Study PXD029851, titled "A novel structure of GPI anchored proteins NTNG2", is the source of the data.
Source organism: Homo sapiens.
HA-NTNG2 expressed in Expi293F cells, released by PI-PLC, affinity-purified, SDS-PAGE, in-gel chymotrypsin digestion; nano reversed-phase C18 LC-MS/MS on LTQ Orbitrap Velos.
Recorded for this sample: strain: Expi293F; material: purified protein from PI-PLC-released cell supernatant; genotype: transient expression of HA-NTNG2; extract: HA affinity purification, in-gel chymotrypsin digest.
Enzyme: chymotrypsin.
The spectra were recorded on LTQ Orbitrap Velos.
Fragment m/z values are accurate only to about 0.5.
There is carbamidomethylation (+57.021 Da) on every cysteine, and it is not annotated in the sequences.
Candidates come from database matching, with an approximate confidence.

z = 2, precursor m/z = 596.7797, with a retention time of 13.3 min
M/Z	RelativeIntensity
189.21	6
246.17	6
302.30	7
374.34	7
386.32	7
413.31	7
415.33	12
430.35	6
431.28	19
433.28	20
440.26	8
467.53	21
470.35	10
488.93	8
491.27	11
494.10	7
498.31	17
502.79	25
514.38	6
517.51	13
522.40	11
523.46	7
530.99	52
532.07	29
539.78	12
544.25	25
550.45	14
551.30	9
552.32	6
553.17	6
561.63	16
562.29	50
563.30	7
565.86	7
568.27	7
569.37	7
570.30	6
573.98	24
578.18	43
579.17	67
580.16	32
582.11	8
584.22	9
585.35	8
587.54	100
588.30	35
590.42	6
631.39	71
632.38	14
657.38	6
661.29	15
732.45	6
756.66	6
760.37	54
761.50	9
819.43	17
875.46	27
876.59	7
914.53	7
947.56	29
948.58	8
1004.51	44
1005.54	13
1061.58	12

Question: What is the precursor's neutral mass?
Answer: The neutral mass is 1191.545 Da, from (m/z − 1.00728) × 2.

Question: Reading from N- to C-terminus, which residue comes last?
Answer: The residue is leucine or isoleucine (L/I).

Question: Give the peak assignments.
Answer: 189.21 [y2] | 433.28 [y4] | 562.29 [y5] | 661.29 [y6] | 819.43 [y8] | 947.56 [y9] | 539.78 [y10++] | 246.17 [b2] | 374.34 [b3] | 631.39 [b6] | 760.37 [b7] | 875.46 [b8] | 1004.51 [b9] | 502.79 [b9++] | 415.33 [y4-H2O] | 544.25 [y5-H2O] | 514.38 [b5-H2O] | 1061.58 [b10 or y10-NH3] | 587.54 [precursor-H2O++] | 563.30 [y5 13C] | 632.38 [b6 13C] | 761.50 [b7 13C] | 876.59 [b8 13C] | 948.58 [y9 13C] | 1005.54 [b9 13C]

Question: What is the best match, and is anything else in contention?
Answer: NMKSAVEDEGL
Est. probability: 99%

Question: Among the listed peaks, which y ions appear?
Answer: y2, y4, y5, y6, y8, y9 and y10.